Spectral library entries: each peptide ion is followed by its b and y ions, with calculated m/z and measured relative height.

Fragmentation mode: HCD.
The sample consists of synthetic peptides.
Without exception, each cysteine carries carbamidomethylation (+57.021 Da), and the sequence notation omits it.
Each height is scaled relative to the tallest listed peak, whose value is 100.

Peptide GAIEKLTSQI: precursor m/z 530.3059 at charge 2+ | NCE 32
129.07 47 = b2+
132.10 88 = y1+
242.15 100 = b3+
260.16 22 = y2+
345.21 27 = y6++
347.19 17 = y3+
357.21 2 = b7++
371.19 19 = b4+
400.73 17 = b8++
448.24 10 = y4+
466.28 10 = y8++
499.29 15 = b5+
561.32 7 = y5+
612.37 57 = b6+
689.42 72 = y6+
713.42 52 = b7+
800.45 68 = b8+
818.46 99 = y7+
928.51 29 = b9+
931.55 23 = y8+

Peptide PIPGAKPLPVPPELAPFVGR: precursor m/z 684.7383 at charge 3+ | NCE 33
175.12 4 = y1+
211.14 22 = b2+
232.14 1 = y2+
288.17 2 = y5++
308.20 2 = b3+
331.21 5 = b7++
331.21 5 = y3+
380.23 3 = y7++
436.26 3 = b5+
478.28 1 = y4+
493.28 16 = y9++
541.80 100 = y10++
564.35 14 = b6+
575.33 15 = y5+
639.86 1 = y12++
646.37 8 = y6+
647.38 3 = b13++
661.40 6 = b7+
759.45 9 = y7+
774.49 2 = b8+
808.98 1 = y15++
888.49 5 = y8+
921.54 33 = y18++
970.61 16 = b10+
985.55 26 = y9+
1082.60 20 = y10+
1181.67 1 = y11+
1278.72 8 = y12+
1488.86 8 = y14+

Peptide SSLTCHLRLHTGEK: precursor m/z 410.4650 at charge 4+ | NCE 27
147.11 12 = y1+
175.07 16 = b2+
217.62 1 = y4++
276.16 1 = y2+
333.18 7 = y3+
364.21 1 = y9+++
417.55 14 = y10+++
420.74 5 = y7++
434.22 8 = y4+
451.23 59 = y11+++
455.23 1 = b12+++
477.28 12 = y8++
488.93 58 = y12+++
498.25 1 = b13+++
517.94 22 = y13+++
545.81 31 = y9++
571.28 1 = y5+
625.82 47 = y10++
676.35 100 = y11++
732.89 2 = y12++
840.47 1 = y7+
953.55 1 = y8+

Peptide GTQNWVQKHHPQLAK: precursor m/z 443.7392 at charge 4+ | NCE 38
147.11 56 = y1+
159.08 34 = b2+
218.15 23 = y2+
230.15 3 = y4++
278.68 34 = y5++
287.14 3 = b3+
331.23 25 = y3+
347.21 10 = y6++
415.74 12 = y7++
459.29 14 = y4+
471.74 14 = b8++
479.78 6 = y8++
481.24 5 = b12+++
543.81 7 = y9++
556.35 100 = y5+
593.35 12 = y10++
686.39 4 = y11++
693.40 22 = y6+
721.36 2 = b12++
807.44 4 = y13++
830.46 18 = y7+
958.56 4 = y8+

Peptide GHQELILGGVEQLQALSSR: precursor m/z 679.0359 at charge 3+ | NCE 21
175.12 1 = y1+
262.15 1 = y2+
331.19 1 = y6++
349.18 4 = y3+
451.76 1 = y8++
453.25 1 = b9++
462.27 3 = y4+
502.78 1 = b10++
516.28 1 = y9++
533.30 4 = y5+
565.27 3 = b5+
567.30 3 = b11++
622.83 2 = y12++
631.33 5 = b12++
661.36 7 = y6+
678.36 45 = b6+
679.38 100 = y13++
687.87 4 = b13++
751.90 2 = b14++
774.45 4 = y7+
787.42 3 = b15++
791.44 2 = b7+
843.96 1 = b16++
848.46 1 = b8+
902.51 2 = y8+
905.48 2 = b9+
1004.55 2 = b10+
1031.55 2 = y9+
1133.59 1 = b11+
1244.66 1 = y12+
1261.65 1 = b12+